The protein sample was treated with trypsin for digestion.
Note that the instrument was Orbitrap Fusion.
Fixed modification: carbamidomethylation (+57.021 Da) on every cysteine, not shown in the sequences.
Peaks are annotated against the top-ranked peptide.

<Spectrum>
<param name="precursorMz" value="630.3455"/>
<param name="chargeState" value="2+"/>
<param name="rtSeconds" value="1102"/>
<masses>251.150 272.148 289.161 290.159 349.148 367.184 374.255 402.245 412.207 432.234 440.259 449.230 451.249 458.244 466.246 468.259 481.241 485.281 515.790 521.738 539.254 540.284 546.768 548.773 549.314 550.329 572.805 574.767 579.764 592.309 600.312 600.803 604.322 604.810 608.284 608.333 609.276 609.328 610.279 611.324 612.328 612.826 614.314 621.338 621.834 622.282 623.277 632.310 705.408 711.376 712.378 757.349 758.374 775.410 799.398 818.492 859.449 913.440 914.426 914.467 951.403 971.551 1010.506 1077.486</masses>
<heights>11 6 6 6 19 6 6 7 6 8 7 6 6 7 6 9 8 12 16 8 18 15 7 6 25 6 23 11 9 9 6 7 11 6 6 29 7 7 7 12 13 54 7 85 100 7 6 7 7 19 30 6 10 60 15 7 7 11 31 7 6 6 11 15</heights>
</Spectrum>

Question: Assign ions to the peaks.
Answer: y2 +NR = 289.161, y3 +I = 402.245, y4 +F = 549.314, y6 +PE = 775.410, y8++ +VR = 515.790, b4 = 485.281, b6 +PE = 711.376, y6-NH3 = 758.374, b4-NH3 = 468.259, prec-H2O++ = 621.338, prec-NH3++ = 621.834

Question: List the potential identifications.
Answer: QTVRPEFINR [firm]

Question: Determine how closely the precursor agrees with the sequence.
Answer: The m/z should be 630.3464 in theory, so the error is -1.4 ppm.

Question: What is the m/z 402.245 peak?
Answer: The peak at m/z 402.245 comes from y3, that is, the last 3 residues (INR), charge 1+.

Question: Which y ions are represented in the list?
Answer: y2, y3, y4, y6 and y8.